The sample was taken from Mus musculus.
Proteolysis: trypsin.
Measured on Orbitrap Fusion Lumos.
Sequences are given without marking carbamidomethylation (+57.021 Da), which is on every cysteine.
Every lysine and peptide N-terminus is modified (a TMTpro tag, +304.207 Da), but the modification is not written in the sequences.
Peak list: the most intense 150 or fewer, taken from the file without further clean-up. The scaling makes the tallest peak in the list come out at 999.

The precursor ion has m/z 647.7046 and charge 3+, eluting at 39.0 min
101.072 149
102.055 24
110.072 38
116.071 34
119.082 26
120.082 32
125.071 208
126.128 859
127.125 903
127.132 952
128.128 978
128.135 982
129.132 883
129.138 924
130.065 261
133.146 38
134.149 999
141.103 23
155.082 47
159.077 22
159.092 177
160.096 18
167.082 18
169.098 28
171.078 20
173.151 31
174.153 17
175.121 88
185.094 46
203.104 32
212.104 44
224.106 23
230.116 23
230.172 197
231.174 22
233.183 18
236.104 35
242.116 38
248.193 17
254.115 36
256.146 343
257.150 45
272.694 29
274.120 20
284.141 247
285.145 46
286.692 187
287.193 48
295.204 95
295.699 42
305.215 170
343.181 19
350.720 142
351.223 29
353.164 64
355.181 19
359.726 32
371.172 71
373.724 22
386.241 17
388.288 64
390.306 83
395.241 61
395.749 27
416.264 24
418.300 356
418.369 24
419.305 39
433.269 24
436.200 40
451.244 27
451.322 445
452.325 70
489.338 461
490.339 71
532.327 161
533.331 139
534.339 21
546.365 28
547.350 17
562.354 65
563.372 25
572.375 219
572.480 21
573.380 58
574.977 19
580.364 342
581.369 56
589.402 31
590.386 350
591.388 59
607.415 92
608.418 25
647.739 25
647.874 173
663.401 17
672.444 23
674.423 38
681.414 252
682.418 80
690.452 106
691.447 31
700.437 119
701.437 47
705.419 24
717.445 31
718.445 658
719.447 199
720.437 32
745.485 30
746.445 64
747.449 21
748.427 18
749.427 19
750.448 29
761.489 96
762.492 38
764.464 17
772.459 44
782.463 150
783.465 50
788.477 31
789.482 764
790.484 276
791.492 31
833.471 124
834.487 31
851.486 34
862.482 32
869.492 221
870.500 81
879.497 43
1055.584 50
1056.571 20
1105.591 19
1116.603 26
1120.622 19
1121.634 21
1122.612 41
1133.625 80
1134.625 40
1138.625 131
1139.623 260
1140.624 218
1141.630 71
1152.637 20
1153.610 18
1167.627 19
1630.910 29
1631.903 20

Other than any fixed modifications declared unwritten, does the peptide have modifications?
Negative.

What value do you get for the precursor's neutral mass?
(m/z − 1.00728) × 3 = 1940.092 Da.

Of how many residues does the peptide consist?
Its length is 12 residues.

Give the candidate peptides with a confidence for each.
LATQAPWSTTEK 99%

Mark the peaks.
| m/z | ion |
|---|---|
| 101.072 | imm(Q) |
| 102.055 | imm(E) |
| 126.128 | tag reporter |
| 127.125 | tag reporter |
| 127.132 | tag reporter |
| 128.128 | tag reporter |
| 128.135 | tag reporter |
| 129.132 | tag reporter |
| 129.138 | tag reporter |
| 133.146 | tag reporter |
| 134.149 | tag reporter |
| 141.103 | internal-AP-CO |
| 159.092 | imm(W) |
| 160.096 | imm(W) iso1 |
| 169.098 | internal-AP |
| 185.094 | internal-TT-H2O |
| 203.104 | internal-TT |
| 212.104 | internal-TQ-H2O |
| 230.116 | internal-TQ |
| 256.146 | internal-PW-CO |
| 257.150 | internal-PW-CO iso1 |
| 274.120 | internal-WS |
| 284.141 | internal-PW |
| 285.145 | internal-PW iso1 |
| 305.215 | cleaved tag |
| 353.164 | internal-PWS-H2O |
| 355.181 | internal-APW |
| 371.172 | internal-PWS |
| 390.306 | a_1 |
| 418.300 | b_1 |
| 419.305 | b_1 iso1 |
| 451.244 | y_9^3+ |
| 451.322 | y_1 |
| 452.325 | y_1 iso1 |
| 489.338 | b_2 |
| 490.339 | b_2 iso1 |
| 562.354 | y_2-H2O |
| 572.375 | b_3-H2O |
| 573.380 | b_3-H2O iso1 |
| 580.364 | y_2 |
| 581.369 | y_2 iso1 |
| 590.386 | b_3 |
| 591.388 | b_3 iso1 |
| 663.401 | y_3-H2O |
| 681.414 | y_3 |
| 682.418 | y_3 iso1 |
| 690.452 | a_4 |
| 700.437 | b_4-H2O |
| 701.437 | b_4-H2O iso1 |
| 718.445 | b_4 |
| 719.447 | b_4 iso1 |
| 761.489 | a_5 |
| 762.492 | a_5 iso1 |
| 772.459 | b_5-NH3 |
| 782.463 | y_4 |
| 783.465 | y_4 iso1 |
| 789.482 | b_5 |
| 790.484 | b_5 iso1 |
| 791.492 | b_5 iso2 |
| 851.486 | y_5-H2O |
| 869.492 | y_5 |
| 870.500 | y_5 iso1 |
| 1055.584 | y_6 |
| 1152.637 | y_7 |